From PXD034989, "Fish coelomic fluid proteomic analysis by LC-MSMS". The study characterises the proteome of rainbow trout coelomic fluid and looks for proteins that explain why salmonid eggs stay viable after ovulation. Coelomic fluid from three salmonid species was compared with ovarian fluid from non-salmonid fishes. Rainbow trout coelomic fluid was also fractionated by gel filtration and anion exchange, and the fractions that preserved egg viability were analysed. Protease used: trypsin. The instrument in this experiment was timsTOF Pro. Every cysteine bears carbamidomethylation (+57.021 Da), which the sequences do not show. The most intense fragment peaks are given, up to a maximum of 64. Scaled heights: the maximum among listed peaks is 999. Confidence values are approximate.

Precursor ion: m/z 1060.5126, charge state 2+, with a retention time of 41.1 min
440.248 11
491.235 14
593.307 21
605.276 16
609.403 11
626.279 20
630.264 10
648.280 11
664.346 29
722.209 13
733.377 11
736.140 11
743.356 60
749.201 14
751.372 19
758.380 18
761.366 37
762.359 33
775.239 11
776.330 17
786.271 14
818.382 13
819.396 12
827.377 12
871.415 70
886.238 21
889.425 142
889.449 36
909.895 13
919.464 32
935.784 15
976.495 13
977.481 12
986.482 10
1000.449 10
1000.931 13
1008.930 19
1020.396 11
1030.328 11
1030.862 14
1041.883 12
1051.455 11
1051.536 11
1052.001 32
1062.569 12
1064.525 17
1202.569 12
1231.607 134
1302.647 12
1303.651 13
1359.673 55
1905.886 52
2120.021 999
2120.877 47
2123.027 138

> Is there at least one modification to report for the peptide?
No reportable modification.

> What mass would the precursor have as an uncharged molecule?
2119.011 Da, which is the difference m/z − 1.00728 multiplied by 2.

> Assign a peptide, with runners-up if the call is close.
LTSSDTGVGAPASGPASAGPYTR (99%)

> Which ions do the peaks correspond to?
593.31 = y5, 605.28 = b6, 664.35 = y6, 733.38 = y7-18, 743.36 = b8-18, 751.37 = y7, 758.38 = y17^2+, 761.37 = b8, 818.38 = b9, 871.42 = b10-18, 889.43 = b10, 919.46 = y9, 976.50 = y10, 986.48 = b11, 1052.00 = parent-17^2+, 1231.61 = y13, 1302.65 = y14, 1303.65 = y14 isotope, 1359.67 = y15, 1905.89 = y21, 2120.02 = parent

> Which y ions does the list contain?
y5, y6, y7, y9, y10, y13, y14, y15, y17 and y21.

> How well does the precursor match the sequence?
Theoretical m/z = 1060.5164, thus error = -3.5 ppm.

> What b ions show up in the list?
b6, b8, b9, b10 and b11.

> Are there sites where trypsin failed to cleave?
Count: 0.